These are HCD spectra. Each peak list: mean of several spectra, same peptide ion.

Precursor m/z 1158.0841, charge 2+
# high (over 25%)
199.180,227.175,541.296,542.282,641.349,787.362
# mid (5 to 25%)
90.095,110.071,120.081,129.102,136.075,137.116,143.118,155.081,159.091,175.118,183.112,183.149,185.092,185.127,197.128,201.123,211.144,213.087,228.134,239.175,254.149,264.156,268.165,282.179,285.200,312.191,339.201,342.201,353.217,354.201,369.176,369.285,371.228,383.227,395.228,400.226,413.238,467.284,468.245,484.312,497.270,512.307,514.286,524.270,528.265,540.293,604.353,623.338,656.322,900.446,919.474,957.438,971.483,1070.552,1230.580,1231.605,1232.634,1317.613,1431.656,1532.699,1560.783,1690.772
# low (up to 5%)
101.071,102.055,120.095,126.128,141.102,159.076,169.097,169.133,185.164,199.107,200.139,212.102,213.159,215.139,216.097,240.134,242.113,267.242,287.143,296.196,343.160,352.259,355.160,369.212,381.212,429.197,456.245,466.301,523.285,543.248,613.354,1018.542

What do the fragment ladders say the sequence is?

The neutral mass of the precursor (m/z 1158.0841, 2+) is 2314.154 Da.

y ions, from the C-terminus, starting at water plus a proton (19.018):
y1 185.127: +166.109 = R(+10.01)
y2 282.179: +97.052 = P
y3 383.227: +101.048 = T
y5 541.296: +158.069 = a gap that could be A + S, or G + T
y6 656.322: +115.026 = D
y7 787.362: +131.040 = M
y8 900.446: +113.084 = L/I
y9 971.483: +71.037 = A
y10 1070.552: +99.069 = V
y 1230.580: +160.028 = a gap that could be C + G
y 1317.613: +87.033 = S
y 1431.656: +114.043 = N
y 1532.699: +101.043 = T
y 1690.772: +158.073 = a gap that could be A + S, or G + T
From: last y ion; to: whole peptide (MH+); difference: 624.39 = an unread stretch

b series (read from the N-terminus; start 1.007, a proton):
b2 227.175: +226.168 = a mass that would fit L/I + L/I
b 512.307: +285.132 = a gap that could be E + R, or V + W

Between the cleavages of b 512.307 and y 1690.772, by the precursor mass: 113.09 = L/I

These steps get as far as [226.168][285.132]L[158.073]TNS[160.028]VALMD[158.069]TPR(+10.01), leaving the gaps open. Mass does not tell L from I, so L stands for either.

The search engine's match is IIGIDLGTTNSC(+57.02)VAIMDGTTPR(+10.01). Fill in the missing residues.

Gap 226.168 -> II (226.168)
Gap 285.132 -> GID (285.132)
Gap 158.073 -> GT (158.069)
Gap 160.028 -> C(+57.02) (160.031)
Gap 158.069 -> GT (158.069)
Peptide mass: 2314.154 Da (calculated).

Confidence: almost certain, 99%
Peaks accounted for: y1 at 185.127, a2 at 199.180, b2 at 227.175, y2 at 282.179, IDL internal at 342.201, y3 at 383.227, a5 at 484.312, b5 at 512.307, y5-H2O at 523.285, y5-NH3 at 524.270, y5 at 541.296, y6 at 656.322, y7 at 787.362, y8 at 900.446, y9 at 971.483, y10 at 1070.552, y11 at 1230.580, y12 at 1317.613, y13 at 1431.656, y14 at 1532.699, y16 at 1690.772